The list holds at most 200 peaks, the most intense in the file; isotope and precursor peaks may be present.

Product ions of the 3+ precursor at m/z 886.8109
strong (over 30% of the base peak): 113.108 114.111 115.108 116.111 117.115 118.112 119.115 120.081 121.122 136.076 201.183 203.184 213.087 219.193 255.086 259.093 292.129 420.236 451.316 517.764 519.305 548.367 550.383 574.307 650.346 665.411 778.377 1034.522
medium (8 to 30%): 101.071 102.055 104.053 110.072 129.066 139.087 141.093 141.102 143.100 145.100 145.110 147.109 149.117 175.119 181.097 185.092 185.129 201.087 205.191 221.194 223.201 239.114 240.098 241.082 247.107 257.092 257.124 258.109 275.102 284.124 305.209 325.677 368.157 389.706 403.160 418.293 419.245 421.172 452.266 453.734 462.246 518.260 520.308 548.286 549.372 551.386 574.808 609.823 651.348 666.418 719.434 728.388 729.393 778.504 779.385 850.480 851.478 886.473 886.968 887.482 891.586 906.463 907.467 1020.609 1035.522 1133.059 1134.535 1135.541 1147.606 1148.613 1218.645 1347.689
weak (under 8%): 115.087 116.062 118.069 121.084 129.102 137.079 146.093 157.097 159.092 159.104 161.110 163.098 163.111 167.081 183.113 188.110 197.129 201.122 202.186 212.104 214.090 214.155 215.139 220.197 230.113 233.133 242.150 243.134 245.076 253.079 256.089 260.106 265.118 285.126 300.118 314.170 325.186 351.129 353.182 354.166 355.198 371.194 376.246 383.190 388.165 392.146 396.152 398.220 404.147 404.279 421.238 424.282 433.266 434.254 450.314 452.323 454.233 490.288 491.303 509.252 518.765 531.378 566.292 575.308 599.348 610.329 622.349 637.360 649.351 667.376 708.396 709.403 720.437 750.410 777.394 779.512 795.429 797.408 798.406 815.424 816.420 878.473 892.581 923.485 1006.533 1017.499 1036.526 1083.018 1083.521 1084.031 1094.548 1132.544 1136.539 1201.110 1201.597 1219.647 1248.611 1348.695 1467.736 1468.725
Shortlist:
  (itraq8)-DVMQQQLAEYQELLDVK(itraq8), 0.99
Elemental formula: C103[13C]14H192N28[15N]2O37S
Calculated monoisotopic mass: 2657.4196 Da
Precursor error: -3.3 ppm
Bonds covered: 14 of 16
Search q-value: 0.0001
Source protein: Lamin-B2 (LMNB2, Q03252)
Measured neutral mass: 2657.411 Da
What each peak is: 101.071 Imm-Q; 102.055 Imm-E; 104.053 Imm-M; 113.108 tag reporter; 114.111 tag reporter; 115.108 tag reporter; 116.111 tag reporter; 117.115 tag reporter; 118.112 tag reporter; 119.115 tag reporter; 121.122 tag reporter; 136.076 Imm-Y; 137.079 Imm-Y iso1; 305.209 whole tag; 314.170 int(LAE); 353.182 int(QEL-H2O); 371.194 int(QEL); 388.165 int(MQQ); 403.160 int(EYQ-H2O); 420.236 b(1); 421.172 int(EYQ); 421.238 b(1) iso1; 451.316 y(1); 452.323 y(1) iso1; 491.303 a(2); 519.305 b(2); 520.308 b(2) iso1; 550.383 y(2); 551.386 y(2) iso1; 622.349 a(3); 650.346 b(3); 651.348 b(3) iso1; 665.411 y(3); 666.418 y(3) iso1; 778.504 y(4); 779.512 y(4) iso1; 878.473 a(5); 891.586 y(5); 906.463 b(5); 907.467 b(5) iso1; 1017.499 b(6)-NH3; 1020.609 y(6); 1034.522 b(6); 1035.522 b(6) iso1; 1036.526 b(6) iso2; 1147.606 b(7); 1148.613 b(7) iso1; 1201.597 b(8)-NH3; 1218.645 b(8); 1219.647 b(8) iso1; 1347.689 b(9); 1348.695 b(9) iso1

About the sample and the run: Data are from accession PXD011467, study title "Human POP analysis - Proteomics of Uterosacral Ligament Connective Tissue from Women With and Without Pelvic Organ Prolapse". Organism of origin: Homo sapiens. Conditions of this sample: material: uterosacral ligament connective tissue. The proteins underwent trypsin digestion. Instrument: Q Exactive.